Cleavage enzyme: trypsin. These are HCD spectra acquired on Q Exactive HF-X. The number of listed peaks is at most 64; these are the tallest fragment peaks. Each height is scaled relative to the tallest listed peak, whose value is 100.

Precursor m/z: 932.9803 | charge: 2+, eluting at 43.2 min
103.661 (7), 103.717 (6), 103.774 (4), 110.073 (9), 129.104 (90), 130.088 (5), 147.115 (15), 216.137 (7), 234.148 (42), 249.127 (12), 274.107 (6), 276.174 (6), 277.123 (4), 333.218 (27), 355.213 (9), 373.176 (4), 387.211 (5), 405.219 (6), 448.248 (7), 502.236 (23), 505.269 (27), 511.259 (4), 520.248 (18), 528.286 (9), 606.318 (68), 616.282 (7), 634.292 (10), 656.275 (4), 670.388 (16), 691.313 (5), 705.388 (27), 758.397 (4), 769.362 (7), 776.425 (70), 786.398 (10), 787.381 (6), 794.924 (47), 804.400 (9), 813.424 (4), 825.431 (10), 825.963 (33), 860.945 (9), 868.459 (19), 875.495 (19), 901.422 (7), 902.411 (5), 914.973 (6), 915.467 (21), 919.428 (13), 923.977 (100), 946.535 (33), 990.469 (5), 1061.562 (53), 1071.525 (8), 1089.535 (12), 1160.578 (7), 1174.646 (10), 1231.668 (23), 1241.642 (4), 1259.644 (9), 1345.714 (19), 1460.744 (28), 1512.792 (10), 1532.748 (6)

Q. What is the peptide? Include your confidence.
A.
1) EFKDNGIDAVAVTGDVSK	99%

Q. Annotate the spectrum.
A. y1 +K 147.115, y2 +S 234.148, y3 +V 333.218, y4 +D 448.248, y5 +G 505.269, y6 +T 606.318, y7 +V 705.388, y8 +A 776.425, y9 +V 875.495, y10 +A 946.535, y11 +D 1061.562, y12 +I 1174.646, y13 +G 1231.668, y14 +N 1345.714, y15 +D 1460.744, y16++ +K 794.924, y17++ +F 868.459, b2 +EF 277.123, b3 +K 405.219, b4 +D 520.248, b5 +N 634.292, b6 +G 691.313, b7 +I 804.400, b8 +D 919.428, b9 +A 990.469, b10 +V 1089.535, b11 +A 1160.578, b12 +V 1259.644, b15 +TGD 1532.748, y1-H2O 129.104, y1-NH3 130.088, y2-H2O 216.137, b3-H2O 387.211, b4-H2O 502.236, b5-H2O 616.282, b8-H2O 901.422, b10-H2O 1071.525, b12-H2O 1241.642, a2 249.127, parent-H2O++ 923.977, int(TGD) 274.107, int(FK) 276.174, int(VTGD) 373.176

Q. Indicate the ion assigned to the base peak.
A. The peak at m/z 923.977 is the ion parent-H2O++, which here means the whole peptide after loss of water.